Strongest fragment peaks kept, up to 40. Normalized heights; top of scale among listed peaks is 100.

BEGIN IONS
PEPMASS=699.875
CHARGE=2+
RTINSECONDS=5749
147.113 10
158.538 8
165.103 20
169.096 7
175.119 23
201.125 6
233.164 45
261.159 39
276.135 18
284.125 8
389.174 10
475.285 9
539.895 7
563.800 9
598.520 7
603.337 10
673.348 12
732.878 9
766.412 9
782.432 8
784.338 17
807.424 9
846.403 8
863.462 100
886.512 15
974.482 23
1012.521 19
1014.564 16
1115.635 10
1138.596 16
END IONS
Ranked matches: {"LFFQPYQAGLSK": 0.99}
Molecular formula: C68H99N15O17
Calculated monoisotopic mass: 1397.7343 Da
Explained intensity: 56%
What each peak is: 147.113: y1; 201.125: LS internal; 233.164: a2; 261.159: b2; 276.135: FQ internal; 475.285: y5; 603.337: y6; 766.412: y7; 863.462: y8; 974.482: y9-NH3; 1138.596: y10

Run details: The sample originates from Mus musculus. The digestion used trypsin. The spectra come from Orbitrap Exploris 480, and fragmentation was by HCD.